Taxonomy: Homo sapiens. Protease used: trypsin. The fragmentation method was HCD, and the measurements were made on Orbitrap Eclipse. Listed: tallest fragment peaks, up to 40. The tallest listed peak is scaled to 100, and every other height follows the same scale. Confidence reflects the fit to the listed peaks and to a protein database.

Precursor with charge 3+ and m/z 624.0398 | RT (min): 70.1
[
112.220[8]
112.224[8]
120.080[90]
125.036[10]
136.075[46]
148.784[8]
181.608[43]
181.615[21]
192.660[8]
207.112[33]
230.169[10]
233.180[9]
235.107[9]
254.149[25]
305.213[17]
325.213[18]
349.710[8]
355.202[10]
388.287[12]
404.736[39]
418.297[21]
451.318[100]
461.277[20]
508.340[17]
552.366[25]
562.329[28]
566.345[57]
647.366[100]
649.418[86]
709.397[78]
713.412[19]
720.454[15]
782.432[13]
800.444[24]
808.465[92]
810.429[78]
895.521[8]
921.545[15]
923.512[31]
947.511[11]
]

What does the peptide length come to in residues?
The peptide is 12 residues long.

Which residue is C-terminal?
Lysine, symbol K.

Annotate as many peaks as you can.
120.080 (Imm-F), 305.213 (intact tag), 325.213 (y3++), 451.318 (y1), 552.366 (y2), 562.329 (b2), 649.418 (y3), 709.397 (b3), 720.454 (y4), 808.465 (b4), 921.545 (b5)

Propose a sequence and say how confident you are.
[TMTpro]-WAFVLASAAPTK[TMTpro]
Confidence: 99%
Probable second peptide in the scan: [TMTpro]-LNDYIFSFDK[TMTpro] [z=3] - 566.345 (y2), 647.366 (b3), 713.412 (y3), 800.444 (y4), 810.429 (b4), 923.512 (b5), 947.511 (y5)